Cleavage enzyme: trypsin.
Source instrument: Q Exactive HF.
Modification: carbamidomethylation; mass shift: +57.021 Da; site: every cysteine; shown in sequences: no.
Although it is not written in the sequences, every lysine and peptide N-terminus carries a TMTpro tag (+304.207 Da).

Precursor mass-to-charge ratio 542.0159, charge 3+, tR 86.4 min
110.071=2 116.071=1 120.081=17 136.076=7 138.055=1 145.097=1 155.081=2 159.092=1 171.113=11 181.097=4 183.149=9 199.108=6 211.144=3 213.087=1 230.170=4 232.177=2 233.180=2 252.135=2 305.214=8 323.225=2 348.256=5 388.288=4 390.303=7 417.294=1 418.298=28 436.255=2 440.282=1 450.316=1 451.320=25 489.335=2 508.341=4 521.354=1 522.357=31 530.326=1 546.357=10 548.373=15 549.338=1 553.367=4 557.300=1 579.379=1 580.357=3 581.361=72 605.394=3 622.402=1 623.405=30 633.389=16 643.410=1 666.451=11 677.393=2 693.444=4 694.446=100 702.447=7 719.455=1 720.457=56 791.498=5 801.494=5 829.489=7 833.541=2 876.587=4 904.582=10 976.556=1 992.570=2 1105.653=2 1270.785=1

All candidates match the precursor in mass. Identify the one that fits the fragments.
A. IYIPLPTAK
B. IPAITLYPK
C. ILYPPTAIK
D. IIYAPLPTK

Candidate A. b and y ions that find a matching peak: 10 for A, 3 for B, 5 for C and 3 for D.

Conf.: near certain
Fragment assignments: 694.45 = b3; 581.36 = b2; 720.46 = y4; 522.36 = y2; 623.41 = y3; 418.30 = b1; 451.32 = y1; 666.45 = a3; 171.11 = int. PT-CO; 904.58 = b5; 183.15 = int. IP-CO; 305.21 = cleaved tag; 390.30 = a1; 136.08 = imm(Y); 702.45 = y4-H2O; 199.11 = int. PT; 791.50 = b4; 553.37 = a2; 181.10 = int. PT-H2O; 876.59 = a5; 211.14 = int. IP; 605.39 = y3-H2O; 833.54 = y5